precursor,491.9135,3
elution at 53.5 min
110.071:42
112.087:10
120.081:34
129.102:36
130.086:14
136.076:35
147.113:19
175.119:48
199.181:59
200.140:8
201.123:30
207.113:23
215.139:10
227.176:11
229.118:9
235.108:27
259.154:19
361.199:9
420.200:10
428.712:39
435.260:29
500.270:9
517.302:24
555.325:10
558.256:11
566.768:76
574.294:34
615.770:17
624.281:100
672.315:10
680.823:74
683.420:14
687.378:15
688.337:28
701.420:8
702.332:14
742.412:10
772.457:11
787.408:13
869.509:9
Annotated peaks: 624.281: y9^2+, 566.768: y8^2+, 680.823: y10^2+, 199.181: a2, 175.119: y1, 110.071: imm H, 428.712: y6^2+, 120.081: imm F, 201.123: internal LD-CO, 517.302: y3, 259.154: y3^2+, 615.770: y9-NH3^2+, 702.332: y5-NH3, 227.176: b2, 558.256: y8-NH3^2+, 112.087: imm R-NH3, 420.200: y6-NH3^2+, 672.315: y10-NH3^2+, 500.270: y3-NH3, 229.118: internal LD
Top hit: ILDFEHSDWRR
Match confidence: 0.99
Chemical formula: C66H96N20O19 | Calculated mass: 1472.7161 Da | Mass error: +1.8 ppm | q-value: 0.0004 | Source protein: Glyceraldehyde-3-phosphate dehydrogenase (gap, A0A857DIQ6) | Position in protein: 188-198 | Order not fixed by the main ion series: F4-E5, H6-D8, W9-R10

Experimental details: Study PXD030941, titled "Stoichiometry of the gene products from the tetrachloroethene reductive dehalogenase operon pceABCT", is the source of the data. Material from Dehalobacter restrictus was analysed. Enzyme used for proteolysis: trypsin. Instrument used: Orbitrap Exploris 480. Fragmentation used: HCD.